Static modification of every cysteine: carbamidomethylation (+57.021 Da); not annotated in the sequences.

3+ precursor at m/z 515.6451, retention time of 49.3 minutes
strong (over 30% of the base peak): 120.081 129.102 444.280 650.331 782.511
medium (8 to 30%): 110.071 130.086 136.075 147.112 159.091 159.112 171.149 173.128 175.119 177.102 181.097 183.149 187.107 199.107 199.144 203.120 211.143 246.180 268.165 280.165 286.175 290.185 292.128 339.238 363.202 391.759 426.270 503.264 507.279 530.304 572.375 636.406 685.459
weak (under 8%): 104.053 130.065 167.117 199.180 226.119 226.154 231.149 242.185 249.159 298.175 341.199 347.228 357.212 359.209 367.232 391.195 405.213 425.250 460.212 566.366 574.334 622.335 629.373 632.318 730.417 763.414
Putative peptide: KMVSGFIPLKPTVK - high, 99%
Mods: none
Chemical formula: C73H125N17O17S
Calculated mass: 1543.9160 Da
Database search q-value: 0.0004
Peptide ends: one end was not made by the enzyme
Peaks accounted for:
mz,ion
129.102,y(1)-H2O
444.280,y(4)
120.081,F immonium
782.511,y(7)
650.331,b(6)
147.112,y(1)
391.759,y(7)++
572.375,y(5)
130.086,y(1)-NH3
339.238,int(PLK)
426.270,y(4)-H2O
292.128,int(SGF)
503.264,b(5)
280.165,int(PTV-H2O)
246.180,y(2)
685.459,y(6)
636.406,int(PLKPTV)
763.414,b(7)
391.195,int(VSGF)
622.335,a(6)
298.175,int(PTV)
104.053,M immonium
632.318,b(6)-H2O
347.228,y(3)
359.209,b(3)
405.213,int(SGFI)
341.199,b(3)-H2O

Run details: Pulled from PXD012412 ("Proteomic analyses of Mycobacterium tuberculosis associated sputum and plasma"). The study covers Mycobacterium tuberculosis and Homo sapiens. Sample details: extract: FASP tryptic digest. The peptides come from proteins digested with trypsin. MS2 spectra: HCD, acquired on Q Exactive.